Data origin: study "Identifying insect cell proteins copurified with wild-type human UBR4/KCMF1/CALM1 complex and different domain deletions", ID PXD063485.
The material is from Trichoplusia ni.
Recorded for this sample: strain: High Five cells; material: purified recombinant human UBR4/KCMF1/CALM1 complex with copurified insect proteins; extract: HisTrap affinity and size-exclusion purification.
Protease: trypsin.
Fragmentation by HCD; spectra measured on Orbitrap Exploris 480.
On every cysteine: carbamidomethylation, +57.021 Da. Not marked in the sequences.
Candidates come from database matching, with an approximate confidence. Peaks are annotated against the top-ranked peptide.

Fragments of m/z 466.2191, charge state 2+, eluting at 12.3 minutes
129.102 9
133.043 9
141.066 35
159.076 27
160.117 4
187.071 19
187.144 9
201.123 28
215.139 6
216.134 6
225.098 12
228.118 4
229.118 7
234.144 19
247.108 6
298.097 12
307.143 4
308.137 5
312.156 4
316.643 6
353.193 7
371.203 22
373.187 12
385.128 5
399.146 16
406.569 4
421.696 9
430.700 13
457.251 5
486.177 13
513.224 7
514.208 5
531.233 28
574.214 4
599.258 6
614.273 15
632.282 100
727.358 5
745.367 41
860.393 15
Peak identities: [(234.144, "y2 +SK"), (371.203, "y3 +H"), (531.233, "y4 +C"), (632.282, "y5 +T"), (316.643, "y5++"), (745.367, "y6 +I"), (373.187, "y6++"), (860.393, "y7 +D"), (430.700, "y7++"), (187.071, "b2 +AD"), (129.102, "y1-H2O"), (216.134, "y2-H2O"), (353.193, "y3-H2O"), (513.224, "y4-H2O"), (514.208, "y4-NH3"), (614.273, "y5-H2O"), (727.358, "y6-H2O"), (421.696, "y7-H2O++"), (159.076, "a2"), (187.144, "IT-CO internal"), (201.123, "DI-CO internal"), (215.139, "IT internal"), (225.098, "HS internal"), (229.118, "DI internal"), (298.097, "CH internal"), (385.128, "CHS internal"), (399.146, "TCH internal"), (486.177, "TCHS internal"), (133.043, "immonium C(cam)")]
Plausible peptides: {"ADITCHSK": "99%"}
PTMs: only the fixed ones
Formula: C37H62N12O14S
Theoretical neutral mass: 930.4229 Da
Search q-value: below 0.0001
Observed mass: 930.424 Da
Order not shown by the fragments: S7-K8